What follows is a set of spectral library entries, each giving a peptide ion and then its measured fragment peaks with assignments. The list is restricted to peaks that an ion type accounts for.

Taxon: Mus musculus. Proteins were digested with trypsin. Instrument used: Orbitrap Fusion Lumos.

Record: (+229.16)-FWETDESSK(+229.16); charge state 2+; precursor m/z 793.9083
<peaks>
159.091 34 imm W
230.170 999 intact tag
349.243 180 a1
376.276 141 y1
377.238 356 b1
463.310 78 y2
475.168 37 int(ETDE)
550.340 123 y3
563.317 100 b2
664.369 80 a3
679.382 200 y4
692.360 159 b3
784.901 55 precursor-H2O^2
895.457 161 y6
908.435 259 b5
1006.480 49 y7-H2O
1024.496 110 y7
1037.477 89 b6
1210.579 195 y8
1211.538 45 b8
</peaks>
Estimated probability: 99%

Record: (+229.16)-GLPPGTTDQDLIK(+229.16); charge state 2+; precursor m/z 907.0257
<peaks>
230.170 951 intact tag
259.195 116 a1
287.191 974 b1
372.280 776 a2
376.275 623 y1
400.275 999 b2
489.359 264 y2
569.255 175 int(PPGTTD)
602.443 446 y3
707.393 916 y11^2
828.508 139 y5-NH3
845.529 229 y5
968.524 177 b8
1061.602 201 y7
1211.614 167 b10
1219.673 241 y9
1316.723 222 y10
1413.776 766 y11
</peaks>
Estimated probability: 99%